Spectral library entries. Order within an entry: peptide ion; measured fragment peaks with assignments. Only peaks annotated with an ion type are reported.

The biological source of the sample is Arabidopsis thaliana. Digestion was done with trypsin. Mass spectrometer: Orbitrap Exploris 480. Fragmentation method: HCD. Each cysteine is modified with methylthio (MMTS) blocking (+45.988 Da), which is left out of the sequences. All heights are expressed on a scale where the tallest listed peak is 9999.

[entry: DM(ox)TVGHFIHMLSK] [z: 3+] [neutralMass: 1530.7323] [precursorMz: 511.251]
m/z (Th)	INTENSITY	ion
120.081	6460	immonium F
129.103	8069	y1-H2O
130.087	4887	y1-NH3
147.113	6613	y1
167.093	1724	int(GH-CO)
195.088	4396	int(GH)
199.072	3247	b2-CH4SO
216.135	2792	y2-H2O
234.146	9161	y2
263.070	5914	b2
308.169	2569	y5++
342.157	1967	int(GHF)
346.108	1707	b3-H2O
347.230	3941	y3
364.119	1888	b3
382.191	2135	int(IHM)
478.273	4102	y4
489.920	2051	precursor-CH4SO+++
506.774	3498	y8++
535.286	9999	y9++
584.820	5426	y10++
615.330	7360	y5
626.339	1993	y11-H2O++
635.344	5708	y11++
728.413	4825	y6
875.483	6819	y7
1069.563	2574	y9
Confidence: 99%

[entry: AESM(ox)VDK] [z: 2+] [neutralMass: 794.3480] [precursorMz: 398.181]
m/z (Th)	INTENSITY	ion
129.103	2300	y1-H2O
173.093	9999	a2
201.088	3342	b2
262.140	4040	y2
361.210	3561	y3
531.278	5157	y5-CH4SO
595.279	7962	y5
Confidence: 95%

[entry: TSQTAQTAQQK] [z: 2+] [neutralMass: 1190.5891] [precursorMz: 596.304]
m/z (Th)	INTENSITY	ion
129.103	1340	y1-H2O
130.087	724	y1-NH3
147.113	1484	y1
161.092	3686	a2
171.077	948	b2-H2O
189.088	2307	b2
200.104	721	int(AQ)
212.104	1078	int(QT-H2O)
216.099	1745	int(SQ)
230.114	1295	int(QT)
257.161	1025	y2-H2O
258.145	1963	y2-NH3
275.172	1815	y2
299.136	2273	b3-H2O
301.151	1471	int(QTA)
317.146	1595	b3
385.221	1444	y3-H2O
386.204	2020	y3-NH3
400.184	1027	b4-H2O
403.231	1599	y3
471.221	730	b5-H2O
474.268	3105	y4
493.258	3718	y9-H2O++
575.316	5366	y5
685.368	1100	y6-H2O
686.349	2719	y6-NH3
703.375	3696	y6
774.412	8183	y7
857.455	908	y8-H2O
858.438	1159	y8-NH3
875.460	9999	y8
986.493	1654	y9-NH3
1003.520	1543	y9
Confidence: 99%